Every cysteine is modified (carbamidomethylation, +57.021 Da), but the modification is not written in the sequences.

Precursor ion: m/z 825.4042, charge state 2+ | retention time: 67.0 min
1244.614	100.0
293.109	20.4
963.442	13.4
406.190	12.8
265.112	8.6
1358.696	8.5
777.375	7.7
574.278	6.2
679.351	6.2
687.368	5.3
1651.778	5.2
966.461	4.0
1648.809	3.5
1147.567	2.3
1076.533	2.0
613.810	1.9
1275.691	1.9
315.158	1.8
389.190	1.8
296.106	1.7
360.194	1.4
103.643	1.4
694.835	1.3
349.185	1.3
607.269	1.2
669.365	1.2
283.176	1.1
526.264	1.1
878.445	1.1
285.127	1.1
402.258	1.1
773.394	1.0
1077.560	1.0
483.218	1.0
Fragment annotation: y_3 +AMK = 349.185; y_5 +EE = 607.269; y_7 +GI = 777.375; y_7(2+) = 389.190; y_9 +GE = 963.442; y_10 +I = 1076.533; y_11 +A = 1147.567; y_12 +P = 1244.614; y_13(2+) +I = 679.351; b_2 +EY = 293.109; b_3 +I = 406.190; b_5 +PA = 574.278; b_6 +I = 687.368; y_12-H2O(2+) = 613.810; b_6-H2O = 669.365; a_2 = 265.112
Candidate peptides:
1) EYIPAIGEGIEEAMK (prob. 0.99)
PTMs: none
Molecular formula: C73H116N16O25S
Share of listed intensity explained: 83%
Cleavages seen: 8 of 14
Neutral mass: 1648.794 Da
Residues whose order the peaks leave open: E1-Y2, G7-E8, G9-I10, A13-K15

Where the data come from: The digestion used trypsin.